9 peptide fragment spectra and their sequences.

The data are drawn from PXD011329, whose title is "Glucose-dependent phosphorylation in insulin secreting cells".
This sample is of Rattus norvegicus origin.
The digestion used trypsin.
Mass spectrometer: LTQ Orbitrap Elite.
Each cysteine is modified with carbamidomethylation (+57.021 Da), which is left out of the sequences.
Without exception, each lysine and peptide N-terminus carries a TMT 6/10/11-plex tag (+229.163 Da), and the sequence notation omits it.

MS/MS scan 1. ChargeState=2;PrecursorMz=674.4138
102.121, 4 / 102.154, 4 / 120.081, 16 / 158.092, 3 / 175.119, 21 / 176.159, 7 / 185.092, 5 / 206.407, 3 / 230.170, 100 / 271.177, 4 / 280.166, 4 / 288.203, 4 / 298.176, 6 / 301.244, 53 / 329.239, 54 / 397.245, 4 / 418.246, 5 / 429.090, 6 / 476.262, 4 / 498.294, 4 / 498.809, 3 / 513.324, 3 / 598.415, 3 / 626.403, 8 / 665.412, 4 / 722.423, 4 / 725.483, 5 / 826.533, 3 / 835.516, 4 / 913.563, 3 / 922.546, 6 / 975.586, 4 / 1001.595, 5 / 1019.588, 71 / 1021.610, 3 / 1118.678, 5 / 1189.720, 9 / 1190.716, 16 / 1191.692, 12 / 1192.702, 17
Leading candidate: VPSLVTSFIR 99%
Calculated monoisotopic mass: 1346.8125 Da | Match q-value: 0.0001 | Protein's organism: Rattus norvegicus
Assigned peaks: cleaved tag = 230.170; y9 = 1019.588; b1 = 329.239; a1 = 301.244; y1 = 175.119; imm F = 120.081; b4 = 626.403; y8 = 922.546; internal-PSL = 298.176; y9-H2O = 1001.595; b5 = 725.483; internal-PS = 185.092; y3-NH3 = 418.246; y7 = 835.516; internal-PSL-H2O = 280.166; y2-NH3 = 271.177; internal-PSLV = 397.245; internal-PSLVT = 498.294; y6 = 722.423; precursor-H2O 2+ = 665.412; y2 = 288.203; b3 = 513.324; y1-NH3 = 158.092; b7 = 913.563; b6 = 826.533; a4 = 598.415

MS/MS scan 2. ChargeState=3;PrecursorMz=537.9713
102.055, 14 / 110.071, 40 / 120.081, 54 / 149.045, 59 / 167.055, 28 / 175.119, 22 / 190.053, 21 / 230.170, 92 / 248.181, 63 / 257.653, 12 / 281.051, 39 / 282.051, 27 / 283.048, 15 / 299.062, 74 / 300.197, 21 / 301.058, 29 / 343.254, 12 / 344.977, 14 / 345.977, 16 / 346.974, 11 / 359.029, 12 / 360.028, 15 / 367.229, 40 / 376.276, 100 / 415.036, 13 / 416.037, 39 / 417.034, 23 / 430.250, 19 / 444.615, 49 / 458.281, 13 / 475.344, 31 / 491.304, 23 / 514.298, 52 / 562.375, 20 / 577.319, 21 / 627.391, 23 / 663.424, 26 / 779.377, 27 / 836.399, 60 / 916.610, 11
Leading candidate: EAFSDGITSVK 99%
Calculated monoisotopic mass: 1610.8921 Da | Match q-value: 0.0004 | Protein's organism: Rattus norvegicus
Assigned peaks: y1 = 376.276; cleaved tag = 230.170; b6 = 836.399; imm F = 120.081; y2 = 475.344; b5 = 779.377; y4 = 663.424; b3 = 577.319; y3 = 562.375; b2 = 430.250; imm E = 102.055

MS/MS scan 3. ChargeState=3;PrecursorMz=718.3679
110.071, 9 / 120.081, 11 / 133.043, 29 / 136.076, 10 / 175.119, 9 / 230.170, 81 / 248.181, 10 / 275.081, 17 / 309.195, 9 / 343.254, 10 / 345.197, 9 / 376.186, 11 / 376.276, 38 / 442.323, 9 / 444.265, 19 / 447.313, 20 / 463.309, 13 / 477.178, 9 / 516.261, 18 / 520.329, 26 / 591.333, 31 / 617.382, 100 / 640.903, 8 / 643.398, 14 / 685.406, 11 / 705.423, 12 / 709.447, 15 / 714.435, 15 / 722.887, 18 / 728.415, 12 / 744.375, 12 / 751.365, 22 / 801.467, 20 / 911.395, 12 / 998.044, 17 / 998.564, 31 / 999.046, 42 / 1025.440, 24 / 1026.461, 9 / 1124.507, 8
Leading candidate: DVFCCNVGNLQPGSK 99%
Calculated monoisotopic mass: 2152.0811 Da | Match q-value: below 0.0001 | Protein's organism: Rattus norvegicus
Assigned peaks: y4 = 617.382; cleaved tag = 230.170; y1 = 376.276; b3 = 591.333; imm C(cam) = 133.043; y3 = 520.329; b6 = 1025.440; b4 = 751.365; b2 = 444.265; internal-CN = 275.081; y2 = 463.309; y5-NH3 = 728.415; b5 = 911.395; imm F = 120.081; b1 = 345.197; y4 2+ = 309.195; b7 = 1124.507

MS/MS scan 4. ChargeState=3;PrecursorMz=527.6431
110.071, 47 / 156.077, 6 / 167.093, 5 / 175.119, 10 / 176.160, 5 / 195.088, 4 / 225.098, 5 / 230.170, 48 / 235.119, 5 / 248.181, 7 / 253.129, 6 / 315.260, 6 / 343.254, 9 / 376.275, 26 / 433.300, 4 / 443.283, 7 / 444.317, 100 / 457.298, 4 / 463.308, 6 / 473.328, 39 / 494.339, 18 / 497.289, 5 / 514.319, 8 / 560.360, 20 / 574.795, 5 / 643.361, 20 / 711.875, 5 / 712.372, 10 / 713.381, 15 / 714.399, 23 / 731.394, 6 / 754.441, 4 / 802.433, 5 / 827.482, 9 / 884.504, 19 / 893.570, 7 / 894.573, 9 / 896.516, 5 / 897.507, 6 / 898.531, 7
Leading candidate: NVAEALGHSPK 99%
Calculated monoisotopic mass: 1579.9088 Da | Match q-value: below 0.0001 | Protein's organism: Rattus norvegicus
Assigned peaks: cleaved tag = 230.170; imm H = 110.071; y2 = 473.328; y1 = 376.275; b5 = 714.399; y3 = 560.360; b4 = 643.361; b7 = 884.504; b6 = 827.482; b3 = 514.319; b2 = 443.283; internal-GH-CO = 167.093; b3-NH3 = 497.289; internal-HS = 225.098; y5 = 754.441; internal-GH = 195.088

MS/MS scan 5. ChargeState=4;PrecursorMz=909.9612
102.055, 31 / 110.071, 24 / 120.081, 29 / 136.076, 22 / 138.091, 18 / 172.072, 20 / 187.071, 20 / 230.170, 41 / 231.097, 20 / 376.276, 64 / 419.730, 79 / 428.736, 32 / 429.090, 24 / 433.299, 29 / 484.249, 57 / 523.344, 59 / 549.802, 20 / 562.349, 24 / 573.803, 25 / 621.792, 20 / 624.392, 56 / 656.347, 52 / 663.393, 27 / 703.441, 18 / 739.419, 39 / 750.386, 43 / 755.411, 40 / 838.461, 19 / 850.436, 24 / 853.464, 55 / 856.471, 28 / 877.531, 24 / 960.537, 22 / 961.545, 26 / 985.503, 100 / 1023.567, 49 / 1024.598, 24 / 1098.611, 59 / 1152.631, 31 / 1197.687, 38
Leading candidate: APEEVTELVLDNCLCVNGEIEGLNDTFK 90%
Calculated monoisotopic mass: 3635.8105 Da | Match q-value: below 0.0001 | Protein's organism: Rattus norvegicus
Assigned peaks: b7 = 985.503; y1 = 376.276; y2 = 523.344; y3 = 624.392; y5 = 853.464; b4 = 656.347; y7 = 1023.567; cleaved tag = 230.170; b5 = 755.411; y4 = 739.419; imm E = 102.055; imm F = 120.081; internal-GE = 187.071; internal-TE = 231.097; internal-NG = 172.072

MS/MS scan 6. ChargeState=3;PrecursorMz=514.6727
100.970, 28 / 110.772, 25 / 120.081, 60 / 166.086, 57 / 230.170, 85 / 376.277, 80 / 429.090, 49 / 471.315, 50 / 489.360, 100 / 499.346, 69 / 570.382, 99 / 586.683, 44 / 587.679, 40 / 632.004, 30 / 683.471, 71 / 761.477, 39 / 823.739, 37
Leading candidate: LQVLVGDVLK 99%
Calculated monoisotopic mass: 1540.9958 Da | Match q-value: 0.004 | Protein's organism: Rattus norvegicus
Assigned peaks: y2 = 489.360; b3 = 570.382; cleaved tag = 230.170; y1 = 376.277; b4 = 683.471; b2 = 471.315

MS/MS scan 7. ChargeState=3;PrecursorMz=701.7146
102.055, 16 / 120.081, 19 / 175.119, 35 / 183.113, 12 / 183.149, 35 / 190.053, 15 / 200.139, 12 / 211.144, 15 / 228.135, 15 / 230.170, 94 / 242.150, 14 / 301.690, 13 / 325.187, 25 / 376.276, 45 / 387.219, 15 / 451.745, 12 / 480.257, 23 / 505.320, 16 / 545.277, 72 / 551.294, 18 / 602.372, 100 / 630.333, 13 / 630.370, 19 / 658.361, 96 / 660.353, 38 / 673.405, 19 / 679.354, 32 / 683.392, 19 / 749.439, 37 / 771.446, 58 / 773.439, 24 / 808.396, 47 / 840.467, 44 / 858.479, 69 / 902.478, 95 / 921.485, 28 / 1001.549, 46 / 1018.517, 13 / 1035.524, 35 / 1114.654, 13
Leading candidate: GEELLSPLNLEQAAYAR 99%
Calculated monoisotopic mass: 2102.1211 Da | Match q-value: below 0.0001 | Protein's organism: Rattus norvegicus
Assigned peaks: b4 = 658.361; cleaved tag = 230.170; b3 = 545.277; b6 = 858.479; b5 = 771.446; y7 = 808.396; b6-H2O = 840.467; y9 = 1035.524; internal-PL-CO = 183.149; y1 = 175.119; y6 = 679.354; y8 = 921.485; internal-PLN = 325.187; y4 = 480.257; a4 = 630.370; y5 = 551.294; imm E = 102.055; internal-PL = 211.144; internal-LN = 228.135; internal-LN-CO = 200.139

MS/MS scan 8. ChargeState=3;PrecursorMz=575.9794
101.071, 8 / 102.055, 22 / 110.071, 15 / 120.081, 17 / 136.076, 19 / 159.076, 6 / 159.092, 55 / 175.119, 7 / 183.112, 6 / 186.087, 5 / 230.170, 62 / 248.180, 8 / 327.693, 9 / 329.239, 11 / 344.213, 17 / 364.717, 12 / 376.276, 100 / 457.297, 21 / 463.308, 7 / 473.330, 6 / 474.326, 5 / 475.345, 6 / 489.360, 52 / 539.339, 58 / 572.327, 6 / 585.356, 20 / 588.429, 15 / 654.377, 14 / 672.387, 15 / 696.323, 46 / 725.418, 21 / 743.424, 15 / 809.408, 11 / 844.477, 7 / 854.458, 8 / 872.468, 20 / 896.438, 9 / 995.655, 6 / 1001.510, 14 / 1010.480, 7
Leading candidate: NLQSAEEWYK 99%
Calculated monoisotopic mass: 1724.9139 Da | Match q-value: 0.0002 | Protein's organism: Rattus norvegicus
Assigned peaks: y1 = 376.276; cleaved tag = 230.170; y2 = 539.339; imm W = 159.092; imm E = 102.055; y3 = 725.418; b2 = 457.297; b3 = 585.356; b6 = 872.468; imm Y = 136.076; b1 = 344.213; b5 = 743.424; b4 = 672.387; b4-H2O = 654.377; b7 = 1001.510; imm Q = 101.071; y4 = 854.458; a6 = 844.477; internal-SA = 159.076

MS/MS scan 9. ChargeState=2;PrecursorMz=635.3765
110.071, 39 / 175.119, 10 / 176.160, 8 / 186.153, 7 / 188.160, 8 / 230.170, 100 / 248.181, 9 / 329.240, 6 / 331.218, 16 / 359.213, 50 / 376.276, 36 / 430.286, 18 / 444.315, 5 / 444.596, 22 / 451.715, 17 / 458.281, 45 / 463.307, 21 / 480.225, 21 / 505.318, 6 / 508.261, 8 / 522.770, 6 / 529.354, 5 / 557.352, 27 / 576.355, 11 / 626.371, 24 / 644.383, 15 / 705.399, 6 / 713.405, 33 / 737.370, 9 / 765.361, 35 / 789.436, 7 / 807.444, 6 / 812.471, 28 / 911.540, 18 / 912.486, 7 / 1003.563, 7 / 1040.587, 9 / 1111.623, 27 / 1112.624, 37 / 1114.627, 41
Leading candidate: EVVSYSK 99%
Calculated monoisotopic mass: 1268.7382 Da | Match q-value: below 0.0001
Assigned peaks: cleaved tag = 230.170; b1 = 359.213; b2 = 458.281; y1 = 376.276; y4 = 713.405; y5 = 812.471; b3 = 557.352; y3 = 626.371; y2 = 463.307; a2 = 430.286; y6 = 911.540; a1 = 331.218; b4 = 644.383; b5-H2O = 789.436; b5 = 807.444; a3 = 529.354